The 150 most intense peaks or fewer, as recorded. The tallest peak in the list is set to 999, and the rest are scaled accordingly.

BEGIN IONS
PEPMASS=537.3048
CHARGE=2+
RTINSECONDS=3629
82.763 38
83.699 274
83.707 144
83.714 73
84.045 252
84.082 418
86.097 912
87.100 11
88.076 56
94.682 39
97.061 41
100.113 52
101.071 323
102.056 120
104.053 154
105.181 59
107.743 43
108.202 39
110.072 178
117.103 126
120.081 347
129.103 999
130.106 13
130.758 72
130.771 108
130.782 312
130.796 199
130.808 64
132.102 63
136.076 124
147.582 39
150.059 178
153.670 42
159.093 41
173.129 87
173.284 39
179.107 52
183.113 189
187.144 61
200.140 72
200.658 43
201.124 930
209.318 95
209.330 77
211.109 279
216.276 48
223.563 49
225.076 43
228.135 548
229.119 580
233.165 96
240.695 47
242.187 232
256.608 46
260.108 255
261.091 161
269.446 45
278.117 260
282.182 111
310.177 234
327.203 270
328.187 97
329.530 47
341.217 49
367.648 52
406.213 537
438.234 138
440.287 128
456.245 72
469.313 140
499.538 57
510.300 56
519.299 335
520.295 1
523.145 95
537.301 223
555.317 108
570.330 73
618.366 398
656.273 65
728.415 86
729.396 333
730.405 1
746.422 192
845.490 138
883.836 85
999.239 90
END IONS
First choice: EVVQVIKQM
Estimated confidence: secure
Calculated monoisotopic mass: 1072.5951 Da
Matched intensity: 61%
Backbone bonds with an ion: 7 of 8
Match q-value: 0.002
Organism: Homo sapiens
Precursor neutral mass: 1072.595 Da
Fragment annotation:
a(2) 201.124
L/I immonium 86.097
b(2) 229.119
int VQ 228.135
y(3) 406.213
K-NH3 immonium 84.082
y(5) 618.366
y(4) 519.299
y(6)-NH3 729.396
Q immonium 101.071
b(2)-H2O 211.109
int VVQ 327.203
y(2) 278.117
y(2)-H2O 260.108
E-H2O immonium 84.045
b(3)-H2O 310.177
int IK 242.187
y(6) 746.422
y(1) 150.059
y(2)-NH3 261.091
M immonium 104.053
int QVIK 469.313
b(4)-H2O 438.234
y(7) 845.490
int VQVI 440.287
a(1) 102.056
b(5) 555.317
b(3) 328.187
b(4) 456.245
int VQ-CO 200.140
int QVI 341.217
L/I immonium+i 87.100
y(6)-NH3+i 730.405

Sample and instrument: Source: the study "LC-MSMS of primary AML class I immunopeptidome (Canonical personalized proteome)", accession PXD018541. Sample source (organism): Homo sapiens. About 98 million thawed leukemic blasts were snap-frozen. MHC class I peptides were immunopurified and analysed by label-free LC-MS/MS on a Q Exactive HF, mostly in two technical replicates per sample. Experimental condition: material: leukemic blasts; clinical group: acute myeloid leukemia; extract: MHC class I peptides. Digestion: none; peptides measured without protease treatment. Which instrument? Q Exactive HF.